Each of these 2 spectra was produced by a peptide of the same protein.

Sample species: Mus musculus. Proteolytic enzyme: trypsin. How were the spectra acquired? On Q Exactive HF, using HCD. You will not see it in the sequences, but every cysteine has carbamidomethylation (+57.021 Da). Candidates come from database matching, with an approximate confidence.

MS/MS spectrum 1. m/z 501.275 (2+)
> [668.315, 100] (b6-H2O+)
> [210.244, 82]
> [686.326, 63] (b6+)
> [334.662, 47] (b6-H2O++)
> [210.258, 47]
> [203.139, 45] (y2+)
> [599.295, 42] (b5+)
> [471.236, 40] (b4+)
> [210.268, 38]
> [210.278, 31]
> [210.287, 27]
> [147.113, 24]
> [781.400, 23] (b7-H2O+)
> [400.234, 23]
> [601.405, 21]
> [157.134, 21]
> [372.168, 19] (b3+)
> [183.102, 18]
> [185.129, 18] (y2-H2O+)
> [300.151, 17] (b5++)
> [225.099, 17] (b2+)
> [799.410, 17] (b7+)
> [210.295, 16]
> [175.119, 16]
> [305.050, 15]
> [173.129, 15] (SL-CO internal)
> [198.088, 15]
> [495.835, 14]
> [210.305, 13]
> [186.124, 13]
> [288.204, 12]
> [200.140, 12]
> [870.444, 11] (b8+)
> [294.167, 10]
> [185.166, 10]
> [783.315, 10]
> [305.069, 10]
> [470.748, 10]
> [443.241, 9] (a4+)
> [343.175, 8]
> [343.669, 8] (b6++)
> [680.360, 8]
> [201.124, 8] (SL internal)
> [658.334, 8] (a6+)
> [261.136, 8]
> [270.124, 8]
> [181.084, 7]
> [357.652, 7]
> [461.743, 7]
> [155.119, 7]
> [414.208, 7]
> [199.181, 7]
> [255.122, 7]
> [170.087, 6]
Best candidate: HSFVQSLAL, 0.99

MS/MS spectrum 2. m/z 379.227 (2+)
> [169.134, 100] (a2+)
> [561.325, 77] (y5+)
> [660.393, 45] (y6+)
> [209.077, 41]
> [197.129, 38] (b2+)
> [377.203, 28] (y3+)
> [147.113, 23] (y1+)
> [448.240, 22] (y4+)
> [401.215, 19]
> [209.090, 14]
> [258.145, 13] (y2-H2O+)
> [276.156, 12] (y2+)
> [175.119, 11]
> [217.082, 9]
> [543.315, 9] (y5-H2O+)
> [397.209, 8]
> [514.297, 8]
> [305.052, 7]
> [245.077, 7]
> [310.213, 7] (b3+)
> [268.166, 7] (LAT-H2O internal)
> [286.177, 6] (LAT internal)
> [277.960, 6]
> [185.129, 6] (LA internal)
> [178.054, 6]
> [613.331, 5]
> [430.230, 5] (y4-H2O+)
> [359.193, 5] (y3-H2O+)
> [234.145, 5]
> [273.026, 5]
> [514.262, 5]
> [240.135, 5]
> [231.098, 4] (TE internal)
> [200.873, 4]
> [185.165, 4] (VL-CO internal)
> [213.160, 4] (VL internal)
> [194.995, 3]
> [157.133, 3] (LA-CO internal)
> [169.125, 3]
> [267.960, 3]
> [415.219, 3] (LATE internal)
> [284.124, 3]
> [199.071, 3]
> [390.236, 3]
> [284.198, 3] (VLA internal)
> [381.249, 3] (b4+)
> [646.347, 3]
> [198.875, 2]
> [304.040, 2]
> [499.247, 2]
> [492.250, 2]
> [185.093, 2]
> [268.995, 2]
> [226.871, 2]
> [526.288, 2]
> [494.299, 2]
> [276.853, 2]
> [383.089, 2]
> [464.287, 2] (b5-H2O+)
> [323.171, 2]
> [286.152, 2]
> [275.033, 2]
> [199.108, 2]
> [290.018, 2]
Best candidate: PVLATEK, 0.99

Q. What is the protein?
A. Angiotensinogen (Agt, P11859).

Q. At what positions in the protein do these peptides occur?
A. HSFVQSLAL (211-219), PVLATEK (235-241).

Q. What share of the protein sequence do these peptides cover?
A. Coverage: 16 of 477 residues, 3%.